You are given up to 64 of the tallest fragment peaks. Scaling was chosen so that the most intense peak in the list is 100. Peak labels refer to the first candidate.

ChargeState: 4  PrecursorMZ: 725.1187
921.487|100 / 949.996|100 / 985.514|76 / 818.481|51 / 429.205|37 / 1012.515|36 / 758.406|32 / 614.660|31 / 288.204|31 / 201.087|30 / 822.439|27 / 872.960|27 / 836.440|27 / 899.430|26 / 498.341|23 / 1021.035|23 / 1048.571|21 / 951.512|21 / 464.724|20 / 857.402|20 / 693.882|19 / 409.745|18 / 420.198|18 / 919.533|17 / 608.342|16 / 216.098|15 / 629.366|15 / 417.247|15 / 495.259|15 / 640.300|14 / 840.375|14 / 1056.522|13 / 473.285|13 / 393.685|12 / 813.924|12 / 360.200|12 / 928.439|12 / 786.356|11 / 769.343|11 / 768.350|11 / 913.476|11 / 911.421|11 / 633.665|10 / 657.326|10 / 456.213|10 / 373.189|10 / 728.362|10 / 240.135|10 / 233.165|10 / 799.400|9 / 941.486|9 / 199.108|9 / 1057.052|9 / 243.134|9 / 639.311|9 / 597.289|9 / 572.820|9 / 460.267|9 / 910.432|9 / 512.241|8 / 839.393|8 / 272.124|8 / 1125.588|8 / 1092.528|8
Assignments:
* 288.204 = y2
* 417.247 = y3
* 572.820 = y9++
* 629.366 = y10++
* 693.882 = y11++
* 758.406 = y12++
* 822.439 = y13++
* 872.960 = y14++
* 921.487 = y15++
* 614.660 = y15+++
* 949.996 = y16++
* 633.665 = y16+++
* 985.514 = y17++
* 1021.035 = y18++
* 657.326 = b6
* 393.685 = b7++
* 857.402 = b8
* 429.205 = b8++
* 928.439 = b9
* 464.724 = b9++
* 913.476 = y7-NH3
* 813.924 = y13-NH3++
* 941.486 = y16-NH3++
* 1012.515 = y18-NH3++
* 240.135 = b2-NH3
* 639.311 = b6-H2O
* 640.300 = b6-NH3
* 768.350 = b7-H2O
* 769.343 = b7-NH3
* 839.393 = b8-H2O
* 840.375 = b8-NH3
* 420.198 = b8-H2O++
* 910.432 = b9-H2O
* 911.421 = b9-NH3
* 456.213 = b9-NH3++
* 199.108 = internal-PT
* 201.087 = internal-EA
* 243.134 = internal-EL
* 272.124 = internal-AEA
Putative IDs:
* QKEAEAEAAAGPTQEELLTEIRDELR | very strong
Monoisotopic mass: 2896.4414 Da
Error: +1.5 ppm
Explained intensity: 69%
Bonds covered: 14 of 25
From protein: Large-conductance mechanosensitive channel (mscL, A1B4B3)
Organism: Paracoccus denitrificans
Observed mass: 2896.446 Da
Residues the ladder does not order: Q1-A6, L18-D23, L25-R26

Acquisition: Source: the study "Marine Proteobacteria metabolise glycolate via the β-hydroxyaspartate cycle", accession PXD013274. The sample comes from Paracoccus denitrificans PD1222. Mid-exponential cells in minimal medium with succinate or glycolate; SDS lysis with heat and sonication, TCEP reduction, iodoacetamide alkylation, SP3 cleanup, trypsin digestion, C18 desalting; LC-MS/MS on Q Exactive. Sample details: strain: PD1222; material: cells; time: mid-exponential phase; extract: SDS lysate, tryptic peptides (SP3). Cleaved with trypsin. The instrument used was Q Exactive.